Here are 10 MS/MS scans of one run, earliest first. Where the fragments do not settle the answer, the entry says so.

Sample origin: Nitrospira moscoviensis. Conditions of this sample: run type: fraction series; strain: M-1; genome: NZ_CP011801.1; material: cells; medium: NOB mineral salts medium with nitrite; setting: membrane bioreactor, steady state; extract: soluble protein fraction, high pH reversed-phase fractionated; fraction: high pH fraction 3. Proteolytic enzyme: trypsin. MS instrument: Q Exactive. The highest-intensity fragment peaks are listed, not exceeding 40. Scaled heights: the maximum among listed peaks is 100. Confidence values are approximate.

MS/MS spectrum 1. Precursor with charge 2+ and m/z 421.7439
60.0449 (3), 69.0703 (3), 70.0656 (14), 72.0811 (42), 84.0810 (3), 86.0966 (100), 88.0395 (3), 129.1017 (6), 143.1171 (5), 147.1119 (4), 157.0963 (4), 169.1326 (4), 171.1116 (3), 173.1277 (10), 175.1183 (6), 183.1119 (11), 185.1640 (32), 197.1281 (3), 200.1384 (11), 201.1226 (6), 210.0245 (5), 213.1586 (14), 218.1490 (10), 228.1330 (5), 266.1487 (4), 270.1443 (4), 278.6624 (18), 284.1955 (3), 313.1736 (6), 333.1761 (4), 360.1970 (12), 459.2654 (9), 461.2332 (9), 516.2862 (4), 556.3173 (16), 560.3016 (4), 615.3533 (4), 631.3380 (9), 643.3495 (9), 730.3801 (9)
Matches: no peptide assigned
Seems to contain ions of: VLAVGADAK, 2+, precursor 422.25. Ions: y1 at 147.1119, b2 at 213.1586, y2 at 218.1490, b3 at 284.1955, y3 at 333.1761, y5 at 461.2332, y6 at 560.3016, y7 at 631.3380

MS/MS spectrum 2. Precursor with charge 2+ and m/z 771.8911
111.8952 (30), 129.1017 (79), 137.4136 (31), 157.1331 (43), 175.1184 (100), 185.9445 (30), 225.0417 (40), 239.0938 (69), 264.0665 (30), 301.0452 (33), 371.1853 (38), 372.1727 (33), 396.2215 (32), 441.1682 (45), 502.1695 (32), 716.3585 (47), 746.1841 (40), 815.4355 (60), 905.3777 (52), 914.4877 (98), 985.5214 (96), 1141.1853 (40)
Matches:
- ENGGTVAVVSPNAATR (likely, 65%)
Interpreted peaks: y1 at 175.1184, b5-H2O at 441.1682, y7 at 716.3585, y8 at 815.4355, y9 at 914.4877

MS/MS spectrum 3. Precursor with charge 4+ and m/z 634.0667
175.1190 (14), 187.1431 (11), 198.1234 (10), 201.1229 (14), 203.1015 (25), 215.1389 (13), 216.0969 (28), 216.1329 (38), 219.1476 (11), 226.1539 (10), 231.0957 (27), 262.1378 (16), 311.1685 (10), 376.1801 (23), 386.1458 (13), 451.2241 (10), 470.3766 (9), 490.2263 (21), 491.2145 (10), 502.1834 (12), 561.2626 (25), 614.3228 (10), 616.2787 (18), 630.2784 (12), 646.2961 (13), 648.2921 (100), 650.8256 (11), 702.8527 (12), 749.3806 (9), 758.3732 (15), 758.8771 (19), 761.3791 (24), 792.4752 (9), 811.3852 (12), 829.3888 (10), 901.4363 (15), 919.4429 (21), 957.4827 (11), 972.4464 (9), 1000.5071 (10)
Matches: none found

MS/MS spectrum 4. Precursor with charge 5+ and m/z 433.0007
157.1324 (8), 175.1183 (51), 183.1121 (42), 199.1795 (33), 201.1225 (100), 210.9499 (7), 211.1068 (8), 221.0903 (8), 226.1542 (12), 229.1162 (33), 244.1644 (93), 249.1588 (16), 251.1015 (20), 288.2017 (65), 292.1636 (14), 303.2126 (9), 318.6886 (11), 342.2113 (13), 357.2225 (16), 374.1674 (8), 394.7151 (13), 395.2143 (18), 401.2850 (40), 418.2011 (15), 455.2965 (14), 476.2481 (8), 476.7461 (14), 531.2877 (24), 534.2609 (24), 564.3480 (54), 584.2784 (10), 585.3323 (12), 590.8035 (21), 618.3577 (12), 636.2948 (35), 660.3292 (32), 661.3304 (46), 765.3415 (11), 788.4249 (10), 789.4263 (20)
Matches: not identified

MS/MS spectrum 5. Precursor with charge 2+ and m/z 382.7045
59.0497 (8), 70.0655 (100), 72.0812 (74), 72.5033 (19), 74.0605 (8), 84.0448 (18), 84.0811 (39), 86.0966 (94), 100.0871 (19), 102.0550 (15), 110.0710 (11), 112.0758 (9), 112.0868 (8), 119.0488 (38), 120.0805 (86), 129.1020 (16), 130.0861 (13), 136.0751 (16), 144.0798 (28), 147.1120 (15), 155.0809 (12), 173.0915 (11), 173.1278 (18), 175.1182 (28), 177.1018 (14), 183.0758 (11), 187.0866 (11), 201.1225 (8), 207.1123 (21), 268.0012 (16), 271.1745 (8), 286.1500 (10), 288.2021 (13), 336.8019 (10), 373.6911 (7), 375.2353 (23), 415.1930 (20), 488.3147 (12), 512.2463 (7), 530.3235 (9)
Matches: none found

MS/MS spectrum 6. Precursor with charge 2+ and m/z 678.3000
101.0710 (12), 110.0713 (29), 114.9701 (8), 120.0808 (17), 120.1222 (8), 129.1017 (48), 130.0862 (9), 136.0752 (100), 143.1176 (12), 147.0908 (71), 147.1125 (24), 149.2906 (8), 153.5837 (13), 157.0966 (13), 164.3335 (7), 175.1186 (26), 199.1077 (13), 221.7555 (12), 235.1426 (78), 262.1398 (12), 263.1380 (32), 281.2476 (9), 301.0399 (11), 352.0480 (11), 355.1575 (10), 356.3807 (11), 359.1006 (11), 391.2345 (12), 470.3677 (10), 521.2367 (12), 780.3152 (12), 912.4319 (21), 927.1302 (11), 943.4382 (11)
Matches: no reliable match

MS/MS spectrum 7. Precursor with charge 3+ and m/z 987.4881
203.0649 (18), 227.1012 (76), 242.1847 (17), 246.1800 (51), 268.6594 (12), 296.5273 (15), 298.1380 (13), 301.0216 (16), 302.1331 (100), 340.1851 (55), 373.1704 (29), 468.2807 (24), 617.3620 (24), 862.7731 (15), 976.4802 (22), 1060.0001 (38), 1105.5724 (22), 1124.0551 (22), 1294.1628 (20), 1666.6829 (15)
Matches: no peptide assigned

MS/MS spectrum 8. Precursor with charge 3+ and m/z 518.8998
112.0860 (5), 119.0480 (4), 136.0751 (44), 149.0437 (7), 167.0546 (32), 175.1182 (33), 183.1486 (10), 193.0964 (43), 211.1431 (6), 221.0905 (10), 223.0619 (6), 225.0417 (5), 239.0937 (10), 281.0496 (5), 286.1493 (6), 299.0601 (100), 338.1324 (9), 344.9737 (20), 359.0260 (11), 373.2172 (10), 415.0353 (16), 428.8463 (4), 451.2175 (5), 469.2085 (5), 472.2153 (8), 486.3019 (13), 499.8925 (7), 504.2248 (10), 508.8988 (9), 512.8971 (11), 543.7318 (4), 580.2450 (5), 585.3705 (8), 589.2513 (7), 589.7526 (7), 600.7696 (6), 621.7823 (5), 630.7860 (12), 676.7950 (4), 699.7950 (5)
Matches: no reliable match

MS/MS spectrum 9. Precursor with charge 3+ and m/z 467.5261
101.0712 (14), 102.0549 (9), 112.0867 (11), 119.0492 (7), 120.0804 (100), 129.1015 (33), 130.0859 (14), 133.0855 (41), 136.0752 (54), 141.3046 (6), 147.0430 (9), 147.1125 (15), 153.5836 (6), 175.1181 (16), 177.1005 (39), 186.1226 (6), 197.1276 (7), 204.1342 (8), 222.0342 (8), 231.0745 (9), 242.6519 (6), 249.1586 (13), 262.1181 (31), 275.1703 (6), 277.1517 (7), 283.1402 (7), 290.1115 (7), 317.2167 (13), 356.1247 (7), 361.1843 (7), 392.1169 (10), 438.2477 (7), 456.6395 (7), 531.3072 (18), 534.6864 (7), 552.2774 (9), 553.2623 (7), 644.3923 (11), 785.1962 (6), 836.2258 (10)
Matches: no peptide assigned

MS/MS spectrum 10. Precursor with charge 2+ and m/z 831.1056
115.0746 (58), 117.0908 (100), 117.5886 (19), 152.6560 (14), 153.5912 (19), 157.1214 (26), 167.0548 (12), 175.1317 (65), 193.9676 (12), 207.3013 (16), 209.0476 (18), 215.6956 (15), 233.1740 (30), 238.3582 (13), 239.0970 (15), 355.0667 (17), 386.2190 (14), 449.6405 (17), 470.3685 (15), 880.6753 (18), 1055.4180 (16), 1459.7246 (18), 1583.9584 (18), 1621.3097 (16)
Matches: none found